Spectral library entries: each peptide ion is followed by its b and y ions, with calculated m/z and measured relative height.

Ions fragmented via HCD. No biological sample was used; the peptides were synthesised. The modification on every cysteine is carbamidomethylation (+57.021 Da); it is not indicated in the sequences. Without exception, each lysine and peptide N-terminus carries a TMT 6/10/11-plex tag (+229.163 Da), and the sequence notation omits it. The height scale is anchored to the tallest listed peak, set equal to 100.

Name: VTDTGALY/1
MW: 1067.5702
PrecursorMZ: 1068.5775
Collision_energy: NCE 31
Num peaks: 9
295.165 2 y2
329.239 39 b1
430.286 18 b2
545.313 100 b3
646.361 26 b4
703.382 48 b5
740.346 1 y7
774.419 100 b6
887.504 55 b7

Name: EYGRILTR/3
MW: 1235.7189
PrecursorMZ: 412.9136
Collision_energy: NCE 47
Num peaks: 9
175.119 100 y1
276.167 33 y2
359.213 97 b1
368.203 37 b4^2
389.251 49 y3
439.764 9 y7^2
502.335 22 y4
522.276 27 b2
579.298 28 b3

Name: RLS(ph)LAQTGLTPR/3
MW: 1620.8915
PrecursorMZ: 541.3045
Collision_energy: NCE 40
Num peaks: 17
175.119 100 y1
193.639 44 b1^2
250.181 7 b2^2
272.172 42 y2
333.681 21 b3^2
373.219 22 y3
386.271 13 b1
425.741 8 b5^2
486.303 17 y4
489.770 10 b6^2
543.325 68 y5
568.805 6 b8^2
644.373 84 y6
724.397 8 b11^2
772.431 34 y7
843.468 24 y8
956.552 10 y9

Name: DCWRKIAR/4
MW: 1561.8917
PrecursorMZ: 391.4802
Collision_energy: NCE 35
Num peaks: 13
175.119 59 y1
180.124 2 y3^2
246.156 16 y2
291.538 2 y5^3
345.197 100 b1
353.564 6 y6^3
358.753 69 y4^2
402.227 11 b5^3
406.908 86 y7^3
424.208 7 b4^2
439.922 10 b6^3
505.228 36 b2
691.307 5 b3

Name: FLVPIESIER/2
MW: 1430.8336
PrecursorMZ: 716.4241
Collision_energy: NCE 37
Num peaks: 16
175.119 51 y1
304.162 4 y2
377.239 58 b1
417.246 3 y3
490.323 81 b2
504.278 34 y4
589.391 100 b3
633.320 4 y5
746.404 2 y6
799.528 12 b5
843.457 75 y7
928.570 11 b6
942.525 23 y8
1015.603 10 b7
1055.609 26 y9
1128.687 2 b8

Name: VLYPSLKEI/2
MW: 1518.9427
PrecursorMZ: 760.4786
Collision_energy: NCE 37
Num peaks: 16
329.239 96 b1
442.323 100 b2
458.289 5 y6^2
539.821 1 y7^2
605.386 69 b3
618.402 23 y3
630.410 17 b7^2
694.931 16 b8^2
702.439 2 b4
731.486 10 y4
789.471 6 b5
818.518 12 y5
902.555 5 b6
915.571 92 y6
1078.635 29 y7
1191.719 24 y8

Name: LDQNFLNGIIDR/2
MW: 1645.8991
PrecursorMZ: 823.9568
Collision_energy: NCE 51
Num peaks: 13
175.119 100 y1
290.146 8 y2
343.254 28 b1
403.230 5 y3
458.281 86 b2
516.314 2 y4
586.340 37 b3
687.378 2 y6
700.383 60 b4
800.462 1 y7
847.451 14 b5
960.535 2 b6
1074.578 2 b7

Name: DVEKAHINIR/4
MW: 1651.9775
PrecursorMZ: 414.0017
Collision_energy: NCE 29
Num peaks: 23
175.119 11 y1
258.169 5 y4^2
288.203 6 y2
326.698 18 y5^2
345.197 9 b1
360.900 6 y7^3
362.217 3 y6^2
380.226 21 b6^3
402.246 47 y3
403.914 1 y8^3
417.920 3 b7^3
436.936 10 y9^3
444.266 10 b2
455.935 9 b8^3
465.787 42 b4^2
493.629 3 b9^3
501.305 100 b5^2
515.330 40 y4
540.846 2 y7^2
569.835 27 b6^2
573.308 3 b3
652.389 6 y5
723.426 1 y6

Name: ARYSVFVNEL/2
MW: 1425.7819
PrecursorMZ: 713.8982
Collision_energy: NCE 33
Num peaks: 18
132.102 3 y1
261.145 3 y2
301.207 1 b1
375.187 8 y3
403.740 6 b5^2
457.308 2 b2
474.256 2 y4
477.274 28 b6^2
526.808 33 b7^2
583.830 66 b8^2
621.324 1 y5
648.351 100 b9^2
707.404 2 b4
806.472 8 b5
953.541 15 b6
1052.609 17 b7
1166.652 8 b8
1295.695 2 b9

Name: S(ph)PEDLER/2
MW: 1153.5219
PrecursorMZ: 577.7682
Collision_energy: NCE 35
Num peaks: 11
175.119 85 y1
304.162 6 y2
397.169 94 b1
417.246 100 y3
532.273 22 y4
623.264 10 b3
661.315 2 y5
738.291 44 b4
758.368 98 y6
851.375 10 b5
980.418 12 b6

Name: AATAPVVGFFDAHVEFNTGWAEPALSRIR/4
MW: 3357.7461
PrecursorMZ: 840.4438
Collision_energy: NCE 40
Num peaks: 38
175.119 32 y1
288.203 5 y2
301.207 11 b1
372.244 13 b2
406.759 20 y7^2
444.304 2 y3
473.292 23 b3
506.799 3 y9^2
544.329 100 b4
599.838 2 y10^2
628.349 2 y11^2
641.382 10 b5
661.678 3 y17^3
678.873 4 y12^2
715.457 2 y6
735.894 6 y13^2
740.450 53 b6
757.404 9 b13^2
806.938 3 b14^2
809.428 15 y14^2
812.510 29 y7
839.519 15 b7
871.459 5 b15^2
873.950 18 y15^2
896.540 25 b8
923.484 21 y16^2
941.553 6 y8
944.993 4 b16^2
992.013 13 y17^2
1027.532 21 y18^2
1043.609 7 b9
1085.045 7 y19^2
1158.580 8 y20^2
1255.691 5 y11
1260.625 8 y22^2
1305.704 8 b11
1310.159 6 y23^2
1376.741 9 b12

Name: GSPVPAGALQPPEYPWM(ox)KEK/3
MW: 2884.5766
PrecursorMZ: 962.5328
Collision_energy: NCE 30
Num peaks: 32
287.192 4 b1
374.224 15 b2
376.276 9 y1
431.792 1 y3^2
505.318 4 y2
570.345 76 b4
646.875 17 y6^2
728.407 9 y7^2
738.435 10 b6
792.928 1 y8^2
795.456 12 b7
841.455 5 y9^2
862.576 5 y3
866.493 45 b8
889.981 96 y10^2
954.010 6 y11^2
979.577 37 b9
1009.612 3 y4
1010.553 3 y12^2
1074.582 3 y14^2
1107.636 100 b10
1158.627 5 y16^2
1195.691 3 y5
1255.661 1 b19^2
1256.687 3 y18^2
1292.744 19 y6
1430.784 3 b13
1455.807 3 y7
1584.850 1 y8
1593.847 3 b14
1681.902 5 y9
1778.955 13 y10

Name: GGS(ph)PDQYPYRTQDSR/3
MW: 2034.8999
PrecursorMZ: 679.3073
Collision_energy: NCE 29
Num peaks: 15
175.119 8 y1
262.151 100 y2
344.213 1 b2
511.211 7 b3
511.754 5 y8^2
593.286 5 y9^2
606.284 1 y5
657.315 45 y10^2
723.291 15 b5
763.355 43 y12^2
830.372 3 b12^2
851.350 4 b6
887.885 38 b13^2
931.401 1 b14^2
1014.413 2 b7